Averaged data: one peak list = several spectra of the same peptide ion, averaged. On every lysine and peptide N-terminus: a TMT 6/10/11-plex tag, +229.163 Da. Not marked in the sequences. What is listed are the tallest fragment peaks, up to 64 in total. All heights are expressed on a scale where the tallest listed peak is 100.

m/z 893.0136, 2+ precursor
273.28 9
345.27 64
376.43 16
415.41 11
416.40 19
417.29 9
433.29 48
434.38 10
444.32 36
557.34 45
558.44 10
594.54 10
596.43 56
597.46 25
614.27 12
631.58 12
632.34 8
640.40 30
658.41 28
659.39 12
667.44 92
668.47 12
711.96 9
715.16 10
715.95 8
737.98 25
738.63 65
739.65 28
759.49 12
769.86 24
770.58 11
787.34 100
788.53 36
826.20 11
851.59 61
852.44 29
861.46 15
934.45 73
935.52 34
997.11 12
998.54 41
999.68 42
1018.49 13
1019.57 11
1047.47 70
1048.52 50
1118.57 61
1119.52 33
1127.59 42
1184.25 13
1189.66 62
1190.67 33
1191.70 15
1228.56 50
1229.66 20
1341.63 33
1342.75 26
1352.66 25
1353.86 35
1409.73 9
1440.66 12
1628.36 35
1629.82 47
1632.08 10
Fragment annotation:
345.27	b(1)
376.43	y(1)
415.41	y(2)-H2O
416.40	a(2) or y(2)-NH3
433.29	y(2)
434.38	y(2) isotope
444.32	b(2)
557.34	b(3)
558.44	b(3) isotope
596.43	y(3)
597.46	y(3) isotope
640.40	b(4)-H2O
658.41	b(4)
659.39	b(4) isotope
667.44	y(4)
668.47	y(4) isotope
711.96	y(11)-H2O++
738.63	y(5)
739.65	y(5) isotope
759.49	a(5)
787.34	b(5)
788.53	b(5) isotope
851.59	y(6)
852.44	y(6) isotope
934.45	b(6)
935.52	b(6) isotope
998.54	y(7)
1047.47	b(7)
1048.52	b(7) isotope
1118.57	b(8)
1119.52	b(8) isotope
1127.59	y(8)
1189.66	b(9)
1190.67	b(9) isotope
1228.56	y(9)
1229.66	y(9) isotope
1341.63	y(10)
1342.75	y(10) isotope
1352.66	b(10)
1409.73	b(11)
1440.66	y(11)
Candidate: DVLTEFLAAYGK
Posterior probability: 99%
Explained intensity: 79%; Stretches of unproven order: none

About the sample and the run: Sampled organism(s): Zea mays. Fragmentation | CID. The fragment scans are low resolution (about ±0.5 m/z).